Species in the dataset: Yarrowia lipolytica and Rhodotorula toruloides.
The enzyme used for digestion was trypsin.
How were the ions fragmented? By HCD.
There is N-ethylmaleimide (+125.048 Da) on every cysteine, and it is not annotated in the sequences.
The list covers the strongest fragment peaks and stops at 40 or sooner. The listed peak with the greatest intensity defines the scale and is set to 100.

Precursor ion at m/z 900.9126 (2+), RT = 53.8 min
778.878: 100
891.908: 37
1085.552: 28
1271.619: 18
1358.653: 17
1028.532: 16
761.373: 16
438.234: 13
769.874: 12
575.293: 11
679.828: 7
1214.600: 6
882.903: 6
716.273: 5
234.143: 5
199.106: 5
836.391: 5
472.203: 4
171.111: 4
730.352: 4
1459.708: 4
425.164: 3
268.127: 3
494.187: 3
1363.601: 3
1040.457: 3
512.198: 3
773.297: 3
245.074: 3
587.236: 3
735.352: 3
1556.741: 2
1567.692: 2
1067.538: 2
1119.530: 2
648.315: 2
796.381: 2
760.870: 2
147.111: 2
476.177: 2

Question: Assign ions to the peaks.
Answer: y1 147.111; int PT 199.106; y2 234.143; b2 245.074; b4-H2O 425.164; y4 438.234; int PTSGE 472.203; b5-H2O 512.198; y5 575.293; b6 587.236; y13++ 679.828; b7 716.273; y14++ 730.352; y6 761.373; y15-H2O++ 769.874; b8 773.297; y15++ 778.878; y16++ 836.391; p-H2O++ 891.908; y9 1028.532; b11 1040.457; y10-H2O 1067.538; y10 1085.552; y11 1214.600; y12 1271.619; y13 1358.653; b13 1363.601; y14 1459.708; y15 1556.741; b15 1567.692

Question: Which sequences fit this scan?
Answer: {"EDPTSGEGPGIWHGFSK": "near certain"}

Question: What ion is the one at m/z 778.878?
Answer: m/z 778.878 = y15++; the last 15 residues (PTSGEGPGIWHGFSK), charge 2+.

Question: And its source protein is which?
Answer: RHTO0S20e02454g1_1 (RHTO0S_20e02454g, A0A061BFV1, Rhodotorula toruloides), residues 273 to 289 (shared; other genes: 3).